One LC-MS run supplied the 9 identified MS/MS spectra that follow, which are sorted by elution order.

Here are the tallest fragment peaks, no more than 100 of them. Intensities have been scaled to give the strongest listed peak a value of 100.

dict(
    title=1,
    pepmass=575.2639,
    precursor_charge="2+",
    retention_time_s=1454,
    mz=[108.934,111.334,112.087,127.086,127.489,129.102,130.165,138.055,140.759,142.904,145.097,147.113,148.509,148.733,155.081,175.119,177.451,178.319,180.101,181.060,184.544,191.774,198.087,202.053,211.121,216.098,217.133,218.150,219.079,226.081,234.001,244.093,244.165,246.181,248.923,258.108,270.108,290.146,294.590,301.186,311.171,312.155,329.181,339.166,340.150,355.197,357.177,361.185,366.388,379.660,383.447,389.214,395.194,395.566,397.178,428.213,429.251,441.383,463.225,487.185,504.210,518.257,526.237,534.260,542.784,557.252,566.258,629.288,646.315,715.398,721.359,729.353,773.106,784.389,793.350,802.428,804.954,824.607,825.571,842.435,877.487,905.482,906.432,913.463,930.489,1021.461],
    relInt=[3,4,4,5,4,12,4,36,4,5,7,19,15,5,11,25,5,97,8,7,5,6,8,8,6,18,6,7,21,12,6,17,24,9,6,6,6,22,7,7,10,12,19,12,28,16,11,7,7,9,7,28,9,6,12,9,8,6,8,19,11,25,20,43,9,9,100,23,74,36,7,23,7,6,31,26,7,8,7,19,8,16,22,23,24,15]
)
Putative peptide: QDLM(ox)QEVDR (very high)
Measured neutral mass: 1148.513 Da
Peak assignments:
112.09	immonium R-17
175.12	y1
216.10	a2
226.08	b2-18
244.09	b2
290.15	y2
329.18	a3
339.17	b3-18
340.15	b3-17
357.18	b3
389.21	y3
397.18	y6^2
487.19	b4-17
504.21	b4
518.26	y4
566.26	precursor-18^2
629.29	y5-17
646.32	y5
729.35	y6-64
793.35	y6
842.44	y7-64
906.43	y7
1021.46	y8

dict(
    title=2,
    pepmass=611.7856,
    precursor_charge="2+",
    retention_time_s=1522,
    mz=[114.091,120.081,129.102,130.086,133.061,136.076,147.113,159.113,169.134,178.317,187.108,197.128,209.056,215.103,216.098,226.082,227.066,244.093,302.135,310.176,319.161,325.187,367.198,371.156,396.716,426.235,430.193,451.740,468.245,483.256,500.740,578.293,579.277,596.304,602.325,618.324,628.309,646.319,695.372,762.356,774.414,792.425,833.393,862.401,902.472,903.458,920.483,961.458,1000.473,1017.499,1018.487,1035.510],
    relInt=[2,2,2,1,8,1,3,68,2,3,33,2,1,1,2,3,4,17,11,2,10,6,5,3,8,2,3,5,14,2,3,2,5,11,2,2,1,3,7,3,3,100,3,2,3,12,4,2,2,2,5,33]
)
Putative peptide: FNQAC(cam)GLEQR (high)
Measured neutral mass: 1221.557 Da
Peak assignments:
120.08	immonium F
602.33	y5
762.36	y6
833.39	y7
961.46	y8
Likely co-fragmented peptide: SVDQPVQTGYK (2+), giving y1 147.11, b2 187.11, b3 302.14, y2 310.18, y3 367.20, b4 430.19, y4 468.25, y5 596.30, y6 695.37, y7 792.43, y8 920.48, y9 1035.51

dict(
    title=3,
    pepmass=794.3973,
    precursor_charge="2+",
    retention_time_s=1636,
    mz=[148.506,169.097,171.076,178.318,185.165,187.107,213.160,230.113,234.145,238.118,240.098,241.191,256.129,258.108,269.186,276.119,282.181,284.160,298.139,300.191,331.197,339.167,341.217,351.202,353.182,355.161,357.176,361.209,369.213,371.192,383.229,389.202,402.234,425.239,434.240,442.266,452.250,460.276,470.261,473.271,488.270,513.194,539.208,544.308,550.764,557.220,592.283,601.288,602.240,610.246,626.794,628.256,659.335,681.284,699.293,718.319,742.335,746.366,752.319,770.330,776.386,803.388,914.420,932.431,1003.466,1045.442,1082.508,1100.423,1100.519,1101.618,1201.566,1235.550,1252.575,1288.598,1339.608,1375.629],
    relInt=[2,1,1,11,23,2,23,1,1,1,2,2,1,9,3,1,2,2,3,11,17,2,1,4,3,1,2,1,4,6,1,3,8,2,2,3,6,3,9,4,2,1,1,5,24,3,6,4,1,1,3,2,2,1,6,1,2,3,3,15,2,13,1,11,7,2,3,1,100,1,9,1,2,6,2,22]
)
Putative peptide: LVSSTPAEGSDAAAPSK (very high)
Measured neutral mass: 1586.780 Da
Peak assignments:
169.10	internal PA
185.17	a2
187.11	internal VS
213.16	b2
234.15	y2
238.12	internal APS-18
240.10	internal AEG-18
256.13	internal APS
258.11	internal AEG
276.12	internal SST
282.18	b3-18
298.14	internal PAE
300.19	b3
331.20	y3
355.16	internal PAEG
357.18	internal STPA
369.21	b4-18
402.23	y4
460.28	a5
470.26	b5-18
473.27	y5
488.27	b5
544.31	y6
550.76	y12^2
557.22	internal PAEGSD
592.28	y13-18^2
601.29	y13^2
659.34	y7
746.37	y8
803.39	y9
914.42	y10-18
932.43	y10
1003.47	y11
1082.51	y12-18
1100.52	y12
1201.57	y13
1288.60	y14
1375.63	y15

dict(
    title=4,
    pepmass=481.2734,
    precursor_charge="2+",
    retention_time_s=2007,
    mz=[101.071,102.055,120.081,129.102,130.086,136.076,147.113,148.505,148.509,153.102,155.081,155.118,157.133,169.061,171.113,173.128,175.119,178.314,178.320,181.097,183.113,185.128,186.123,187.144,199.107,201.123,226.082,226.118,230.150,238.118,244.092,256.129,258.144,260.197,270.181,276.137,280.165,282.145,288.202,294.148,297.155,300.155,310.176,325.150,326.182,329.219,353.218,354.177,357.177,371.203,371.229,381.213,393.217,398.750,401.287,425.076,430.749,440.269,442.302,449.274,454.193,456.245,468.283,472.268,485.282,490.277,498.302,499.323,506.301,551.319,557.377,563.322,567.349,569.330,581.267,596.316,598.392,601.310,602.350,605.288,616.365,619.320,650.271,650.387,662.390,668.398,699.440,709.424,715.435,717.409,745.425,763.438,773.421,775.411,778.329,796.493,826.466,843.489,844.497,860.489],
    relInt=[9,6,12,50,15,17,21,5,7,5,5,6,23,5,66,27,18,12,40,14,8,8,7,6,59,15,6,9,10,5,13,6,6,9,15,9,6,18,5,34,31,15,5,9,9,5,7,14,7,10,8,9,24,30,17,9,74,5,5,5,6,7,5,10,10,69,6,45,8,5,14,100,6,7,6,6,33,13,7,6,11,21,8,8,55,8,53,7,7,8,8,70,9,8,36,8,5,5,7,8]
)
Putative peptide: TPTVGLVM(ox)K (very high)
Measured neutral mass: 960.532 Da
Peak assignments:
129.10	y1-18
130.09	y1-17
147.11	y1
171.11	a2
181.10	b2-18
199.11	b2
230.15	y2-64
258.14	internal TVG
270.18	internal VGL
276.14	y2-18
282.15	b3-18
294.15	y2
300.16	b3
329.22	y3-64
371.23	internal TVGL
381.21	b4-18
393.22	y3
398.75	y8-64^2
430.75	y8^2
442.30	y4-64
449.27	precursor-64^2
456.25	b5
468.28	internal PTVGL
472.27	precursor-18^2
499.32	y5-64
506.30	y4
551.32	b6-18
563.32	y5
567.35	internal PTVGLV
569.33	b6
598.39	y6-64
650.39	b7-18
662.39	y6
668.40	b7
699.44	y7-64
745.43	y7-18
763.44	y7
796.49	y8-64
860.49	y8
Likely co-fragmented peptide: GKANPQQVNELLK (3+), giving b2 186.12, y2 260.20, b4 371.20, b6 596.32, y5 616.37, y6 715.44, y7 843.49

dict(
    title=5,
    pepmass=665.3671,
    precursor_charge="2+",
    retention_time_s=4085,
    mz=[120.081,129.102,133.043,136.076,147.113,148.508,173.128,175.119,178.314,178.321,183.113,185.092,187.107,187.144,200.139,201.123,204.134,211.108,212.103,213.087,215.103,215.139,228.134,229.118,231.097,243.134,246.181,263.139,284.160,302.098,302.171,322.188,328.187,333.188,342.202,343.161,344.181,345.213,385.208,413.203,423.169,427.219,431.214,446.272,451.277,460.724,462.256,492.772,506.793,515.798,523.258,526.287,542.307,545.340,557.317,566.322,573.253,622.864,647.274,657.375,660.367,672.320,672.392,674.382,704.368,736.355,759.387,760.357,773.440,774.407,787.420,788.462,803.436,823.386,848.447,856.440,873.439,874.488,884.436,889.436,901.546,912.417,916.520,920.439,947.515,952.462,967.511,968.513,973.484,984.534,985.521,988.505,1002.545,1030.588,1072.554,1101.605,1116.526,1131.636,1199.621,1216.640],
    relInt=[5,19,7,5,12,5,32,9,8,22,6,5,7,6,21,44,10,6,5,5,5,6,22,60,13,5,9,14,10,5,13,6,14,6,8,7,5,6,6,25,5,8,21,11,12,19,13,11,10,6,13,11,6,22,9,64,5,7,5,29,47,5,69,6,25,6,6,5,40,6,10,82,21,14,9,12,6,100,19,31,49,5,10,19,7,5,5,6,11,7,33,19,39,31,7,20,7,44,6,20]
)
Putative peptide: IDVQTTPLSEVK (very high)
Measured neutral mass: 1328.720 Da
Peak assignments:
129.10	y1-18
147.11	y1
201.12	a2
211.11	b2-18
229.12	b2
246.18	y2
328.19	b3
343.16	internal DVQ
427.22	internal PLSE
462.26	y4
492.77	y9-18^2
526.29	internal PLSEV
542.31	y10-18^2
672.39	y6
773.44	y7
874.49	y8
984.53	y9-18
985.52	y9-17
1002.55	y9
1101.61	y10
1199.62	y11-17
1216.64	y11

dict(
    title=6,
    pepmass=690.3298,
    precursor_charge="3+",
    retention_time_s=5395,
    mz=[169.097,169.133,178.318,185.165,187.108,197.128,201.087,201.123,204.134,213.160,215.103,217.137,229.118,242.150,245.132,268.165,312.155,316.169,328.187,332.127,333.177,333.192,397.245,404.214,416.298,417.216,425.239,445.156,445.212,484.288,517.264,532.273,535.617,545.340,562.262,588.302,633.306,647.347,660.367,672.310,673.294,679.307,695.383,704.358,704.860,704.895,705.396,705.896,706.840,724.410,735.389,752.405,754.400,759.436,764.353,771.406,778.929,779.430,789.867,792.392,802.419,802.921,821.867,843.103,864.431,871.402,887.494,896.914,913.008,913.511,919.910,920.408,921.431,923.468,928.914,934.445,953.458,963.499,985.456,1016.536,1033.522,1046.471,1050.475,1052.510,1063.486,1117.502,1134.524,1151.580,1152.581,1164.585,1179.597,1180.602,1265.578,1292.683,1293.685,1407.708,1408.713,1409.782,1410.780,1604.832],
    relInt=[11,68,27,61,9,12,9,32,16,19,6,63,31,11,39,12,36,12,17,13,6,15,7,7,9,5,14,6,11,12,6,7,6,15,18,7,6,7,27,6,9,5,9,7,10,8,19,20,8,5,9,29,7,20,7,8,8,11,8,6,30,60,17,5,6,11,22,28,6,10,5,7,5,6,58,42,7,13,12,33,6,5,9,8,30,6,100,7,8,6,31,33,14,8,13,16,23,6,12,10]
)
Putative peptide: VIDVDDFSKEELM(ox)QAEGK (very high)
Measured neutral mass: 2067.968 Da
Peak assignments:
185.17	a2
187.11	y2-17
204.13	y2
213.16	b2
328.19	b3
333.18	y3
404.21	y4
532.27	y5
633.31	y11^2
679.31	y6
706.84	y12^2
764.35	y13^2
789.87	y14-64^2
792.39	y7
821.87	y14^2
871.40	y15^2
896.91	y16-64^2
919.91	y16-18^2
920.41	y16-17^2
921.43	y8
928.91	y16^2
953.46	y17-64^2
985.46	y17^2
1050.48	y9
Likely co-fragmented peptide: LMAEMLQNDWK (2+), giving b2 245.13, b3 316.17, y2 333.19, b4 445.21, y4 562.26, y7 934.45, b9 1046.47, y8 1063.49, y9 1134.52

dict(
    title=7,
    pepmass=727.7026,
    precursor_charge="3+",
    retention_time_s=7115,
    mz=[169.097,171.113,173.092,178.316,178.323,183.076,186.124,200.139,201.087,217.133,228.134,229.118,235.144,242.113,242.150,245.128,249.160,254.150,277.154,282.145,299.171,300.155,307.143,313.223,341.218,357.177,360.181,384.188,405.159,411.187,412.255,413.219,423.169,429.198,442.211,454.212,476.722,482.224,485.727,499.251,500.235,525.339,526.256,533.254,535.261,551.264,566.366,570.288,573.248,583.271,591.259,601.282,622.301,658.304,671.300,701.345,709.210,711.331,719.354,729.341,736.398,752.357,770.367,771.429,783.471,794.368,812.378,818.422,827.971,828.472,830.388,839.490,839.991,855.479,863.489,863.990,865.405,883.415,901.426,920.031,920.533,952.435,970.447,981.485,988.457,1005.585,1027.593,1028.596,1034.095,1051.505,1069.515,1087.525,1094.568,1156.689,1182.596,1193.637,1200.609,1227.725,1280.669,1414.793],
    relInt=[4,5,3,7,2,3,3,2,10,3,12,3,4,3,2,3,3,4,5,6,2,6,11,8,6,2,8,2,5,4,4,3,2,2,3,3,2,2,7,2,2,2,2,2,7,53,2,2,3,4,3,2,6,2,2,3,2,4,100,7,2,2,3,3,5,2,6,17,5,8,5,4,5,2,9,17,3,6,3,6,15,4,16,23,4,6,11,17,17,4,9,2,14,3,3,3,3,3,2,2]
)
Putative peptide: EAVEATGATASVIYVPAPFC(cam)K (very high)
Measured neutral mass: 2180.086 Da
Peak assignments:
169.10	internal PA
173.09	a2
183.08	b2-18
201.09	b2
217.13	internal PF-28
229.12	internal VE
245.13	internal PF
249.16	internal IY-28
277.15	internal IY
282.15	b3-18
300.16	b3
307.14	y2
360.18	y6^2
405.16	internal PFC(cam)
411.19	b4-18
413.22	internal PAPF
429.20	b4
454.21	y3
482.22	b5-18
500.24	b5
533.25	y4-18
551.26	y4
573.25	internal PAPFC(cam)
583.27	b6-18
601.28	b6
622.30	y5
658.30	b7
701.35	a8
711.33	b8-18
719.35	y6
729.34	b8
812.38	b9-18
818.42	y7
830.39	b9
883.42	b10-18
901.43	b10
970.45	b11-18
981.49	y8
988.46	b11
1069.52	b12-18
1087.53	b12
1094.57	y9
1182.60	b13-18
1193.64	y10
1200.61	b13
1280.67	y11
Likely co-fragmented peptide: IGGLLALQDAAKPFPLQAQVK (3+), giving b2 171.11, b3 228.13, b4 341.22, b6 525.34, y7 783.47, y9 1027.59

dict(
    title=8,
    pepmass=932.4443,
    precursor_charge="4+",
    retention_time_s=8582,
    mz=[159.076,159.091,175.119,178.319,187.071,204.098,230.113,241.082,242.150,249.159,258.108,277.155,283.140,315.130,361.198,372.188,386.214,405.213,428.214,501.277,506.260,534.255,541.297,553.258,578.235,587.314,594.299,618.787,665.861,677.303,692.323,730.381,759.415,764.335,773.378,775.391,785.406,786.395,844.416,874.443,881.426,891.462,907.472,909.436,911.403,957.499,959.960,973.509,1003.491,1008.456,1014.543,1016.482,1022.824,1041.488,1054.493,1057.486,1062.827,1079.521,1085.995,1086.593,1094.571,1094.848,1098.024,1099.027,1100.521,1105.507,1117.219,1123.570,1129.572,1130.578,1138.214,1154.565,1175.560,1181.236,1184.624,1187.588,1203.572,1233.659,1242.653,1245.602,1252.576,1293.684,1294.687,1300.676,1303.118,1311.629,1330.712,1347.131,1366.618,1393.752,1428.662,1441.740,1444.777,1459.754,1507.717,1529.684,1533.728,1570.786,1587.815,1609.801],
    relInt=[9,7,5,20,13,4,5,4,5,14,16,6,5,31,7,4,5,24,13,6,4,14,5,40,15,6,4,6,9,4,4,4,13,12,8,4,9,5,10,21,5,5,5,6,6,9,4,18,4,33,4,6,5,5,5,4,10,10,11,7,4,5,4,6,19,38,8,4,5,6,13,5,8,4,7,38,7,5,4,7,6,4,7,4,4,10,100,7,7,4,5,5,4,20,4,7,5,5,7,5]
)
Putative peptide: DAQLLDTLEGEKKDPFM(ox)LHYNFPPFSVGEC(cam)GR (very high)
Measured neutral mass: 3725.748 Da
Peak assignments:
159.08	a2
175.12	y1
187.07	b2
315.13	b3
428.21	b4
541.30	b5
553.26	y10^2
578.24	y5
677.30	y6
764.34	y7
911.40	y8
1008.46	y9
1062.83	y27^3
1086.00	y18^2
1100.52	y28^3
1105.51	y10
1138.21	y29^3
1252.58	y11
1303.12	b22-17^2
1311.63	b22^2
1366.62	y12
1441.74	b13
1529.68	y13
Likely co-fragmented peptide: YIQEPFLVDGELVWR (2+), giving b2 277.16, y2 361.20, b3 405.21, b4 534.26, y6 759.42, y7 874.44, b7 891.46, y8 973.51, y9 1086.59, y10 1233.66, y11 1330.71, y12 1459.75, y13 1587.82

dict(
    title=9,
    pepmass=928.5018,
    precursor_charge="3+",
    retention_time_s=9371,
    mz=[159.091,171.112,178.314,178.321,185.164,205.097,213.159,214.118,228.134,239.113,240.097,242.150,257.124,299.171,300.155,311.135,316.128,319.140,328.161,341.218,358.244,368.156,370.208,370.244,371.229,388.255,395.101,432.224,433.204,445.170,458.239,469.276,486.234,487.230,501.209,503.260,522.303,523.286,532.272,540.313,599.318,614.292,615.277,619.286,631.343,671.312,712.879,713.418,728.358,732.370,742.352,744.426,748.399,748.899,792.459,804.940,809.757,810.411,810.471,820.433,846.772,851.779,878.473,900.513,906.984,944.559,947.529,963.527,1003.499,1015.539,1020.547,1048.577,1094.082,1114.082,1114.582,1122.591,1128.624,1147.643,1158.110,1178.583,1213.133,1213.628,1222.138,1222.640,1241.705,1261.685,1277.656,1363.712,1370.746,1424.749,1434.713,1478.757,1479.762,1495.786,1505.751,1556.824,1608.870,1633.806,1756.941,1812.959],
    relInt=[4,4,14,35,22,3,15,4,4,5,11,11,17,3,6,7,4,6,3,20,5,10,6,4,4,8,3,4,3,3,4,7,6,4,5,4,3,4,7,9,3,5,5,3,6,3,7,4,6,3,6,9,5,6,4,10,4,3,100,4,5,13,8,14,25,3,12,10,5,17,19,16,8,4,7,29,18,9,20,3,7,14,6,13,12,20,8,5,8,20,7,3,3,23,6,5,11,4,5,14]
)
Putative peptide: VLQQAGFNLGFLAYNVTHPPLDQLK (very high)
Measured neutral mass: 2782.484 Da
Peak assignments:
171.11	internal LG
185.16	a2
205.10	internal GF
213.16	b2
214.12	internal NV
228.13	internal NL
239.11	internal TH
242.15	internal LQ
257.12	internal QQ
319.14	internal GFN
328.16	internal QQA
341.22	b3
370.21	internal LQQ
370.24	y3-18
371.23	y3-17
388.26	y3
432.22	internal GFNL
469.28	b4
522.30	b5-18
523.29	b5-17
540.31	b5
631.34	y11^2
712.88	y12^2
713.42	y6
748.40	y13^2
748.90	y13^2+i
792.46	y7-18
804.94	y14^2
810.47	y7
878.47	y15^2
906.98	y16^2
947.53	y8
963.53	y17^2
1020.55	y18^2
1048.58	y9
1094.08	y19^2
1114.08	y20-17^2
1114.58	y20-17^2+i
1122.59	y20^2
1147.64	y10
1158.11	y21^2
1213.13	y22-18^2
1213.63	y22-17^2
1222.14	y22^2
1222.64	y22^2+i
1261.69	y11
1277.66	y23-17^2
1424.75	y12
1478.76	y13-17
1479.76	y13-17+i
1495.79	y13
1608.87	y14
1812.96	y16

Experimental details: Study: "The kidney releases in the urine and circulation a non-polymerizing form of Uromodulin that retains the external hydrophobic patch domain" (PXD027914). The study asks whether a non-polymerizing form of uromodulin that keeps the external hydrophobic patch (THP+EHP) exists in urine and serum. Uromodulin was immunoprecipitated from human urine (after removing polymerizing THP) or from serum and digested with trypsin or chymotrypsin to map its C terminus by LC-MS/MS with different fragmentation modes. Proteolysis was carried out with trypsin. Tandem mass spectra were obtained by HCD.